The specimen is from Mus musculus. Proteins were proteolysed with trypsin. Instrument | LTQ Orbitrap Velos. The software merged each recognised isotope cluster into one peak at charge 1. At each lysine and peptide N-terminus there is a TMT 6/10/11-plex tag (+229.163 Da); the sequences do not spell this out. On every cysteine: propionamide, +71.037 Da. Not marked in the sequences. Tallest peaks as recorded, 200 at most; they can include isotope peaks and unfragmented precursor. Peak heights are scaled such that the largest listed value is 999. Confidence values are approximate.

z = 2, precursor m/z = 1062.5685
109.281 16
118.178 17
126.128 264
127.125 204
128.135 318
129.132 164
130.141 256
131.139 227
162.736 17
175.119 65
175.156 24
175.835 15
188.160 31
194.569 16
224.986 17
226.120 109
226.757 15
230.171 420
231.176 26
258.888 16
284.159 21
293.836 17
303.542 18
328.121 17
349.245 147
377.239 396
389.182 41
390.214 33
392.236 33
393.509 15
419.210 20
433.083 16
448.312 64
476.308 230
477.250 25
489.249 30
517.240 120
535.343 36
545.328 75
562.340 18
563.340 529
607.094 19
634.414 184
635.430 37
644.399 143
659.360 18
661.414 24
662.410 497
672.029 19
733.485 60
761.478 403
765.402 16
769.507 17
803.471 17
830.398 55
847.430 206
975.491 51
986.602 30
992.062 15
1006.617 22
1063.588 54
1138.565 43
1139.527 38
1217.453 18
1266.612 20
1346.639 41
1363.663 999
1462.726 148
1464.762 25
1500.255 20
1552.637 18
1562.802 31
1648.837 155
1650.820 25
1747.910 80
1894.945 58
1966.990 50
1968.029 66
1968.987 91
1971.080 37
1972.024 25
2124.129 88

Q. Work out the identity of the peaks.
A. reporter = 126.13 | reporter = 127.13 | reporter = 128.14 | reporter = 129.13 | reporter = 130.14 | reporter = 131.14 | y1 = 175.12 | internal-PQ = 226.12 | intact tag = 230.17 | intact tag isotope = 231.18 | a1 = 349.25 | b1 = 377.24 | internal-PQY = 389.18 | y4 = 390.21 | a2 = 448.31 | b2 = 476.31 | internal-PQYQ = 517.24 | a3 = 535.34 | b3-H2O = 545.33 | b3 = 563.34 | a4 = 634.41 | b4-H2O = 644.40 | b4 = 662.41 | a5 = 733.49 | b5 = 761.48 | y9-NH3 = 830.40 | y9 = 847.43 | y10 = 975.49 | b7 = 986.60 | y11 = 1138.57 | y12 = 1266.61 | y13-NH3 = 1346.64 | y13 = 1363.66 | y14 = 1462.73 | y16 = 1648.84 | y17 = 1747.91 | precursor = 2124.13

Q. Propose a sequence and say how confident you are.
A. FVSVVPQYQPSVSSAGSR
Assignment confidence: 99%

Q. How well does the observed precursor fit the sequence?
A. The theoretical m/z is 1062.5680, which gives an error of +0.5 ppm.